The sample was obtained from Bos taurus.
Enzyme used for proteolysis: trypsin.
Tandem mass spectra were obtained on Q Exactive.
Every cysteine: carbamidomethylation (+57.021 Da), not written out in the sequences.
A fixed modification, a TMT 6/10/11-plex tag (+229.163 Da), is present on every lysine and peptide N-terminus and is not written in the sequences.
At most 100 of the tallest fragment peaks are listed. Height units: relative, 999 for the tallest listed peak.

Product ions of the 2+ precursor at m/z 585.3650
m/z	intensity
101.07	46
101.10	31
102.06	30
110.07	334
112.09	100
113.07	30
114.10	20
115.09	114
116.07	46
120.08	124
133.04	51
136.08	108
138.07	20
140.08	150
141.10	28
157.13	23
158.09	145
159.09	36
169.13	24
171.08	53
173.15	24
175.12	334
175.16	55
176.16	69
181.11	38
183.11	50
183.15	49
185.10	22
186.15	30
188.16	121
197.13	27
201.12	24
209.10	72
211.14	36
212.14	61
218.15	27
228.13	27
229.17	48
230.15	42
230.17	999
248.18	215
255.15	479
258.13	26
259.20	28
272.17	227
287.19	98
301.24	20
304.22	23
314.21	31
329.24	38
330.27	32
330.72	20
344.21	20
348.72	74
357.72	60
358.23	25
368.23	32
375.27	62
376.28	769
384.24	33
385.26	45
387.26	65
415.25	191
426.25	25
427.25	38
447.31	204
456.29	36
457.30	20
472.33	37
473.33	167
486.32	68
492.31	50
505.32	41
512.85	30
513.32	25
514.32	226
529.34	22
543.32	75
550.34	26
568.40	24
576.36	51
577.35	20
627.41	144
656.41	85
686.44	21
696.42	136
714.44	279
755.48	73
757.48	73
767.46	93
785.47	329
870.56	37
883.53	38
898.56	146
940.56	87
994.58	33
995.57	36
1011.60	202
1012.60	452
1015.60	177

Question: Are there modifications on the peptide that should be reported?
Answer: No modifications to list.

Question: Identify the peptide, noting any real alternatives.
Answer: GQVLSALPR (near certain)

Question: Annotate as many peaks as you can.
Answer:
101.07 → Imm-Q
112.09 → Imm-R-NH3
158.09 → y1-NH3
175.12 → y1
230.17 → cleaved tag
255.15 → y2-NH3
259.20 → a1
272.17 → y2
287.19 → b1
368.23 → y3-NH3
385.26 → y3
387.26 → a2
415.25 → b2
456.29 → y4
486.32 → a3
514.32 → b3
543.32 → y5
576.36 → precursor-H2O(2+)
627.41 → b4
656.41 → y6
686.44 → a5
696.42 → b5-H2O
714.44 → b5
755.48 → y7
757.48 → a6
767.46 → b6-H2O
785.47 → b6
870.56 → a7
883.53 → y8
898.56 → b7

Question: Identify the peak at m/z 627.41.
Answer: Ion: b4. m/z: 627.41. Corresponds to the first 4 residues (GQVL), charge 1+.

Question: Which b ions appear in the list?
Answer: b1, b2, b3, b4, b5, b6 and b7.

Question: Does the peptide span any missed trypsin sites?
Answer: No.

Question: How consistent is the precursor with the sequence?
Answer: Taking 585.3638 as the calculated m/z, the error equals +2.0 ppm.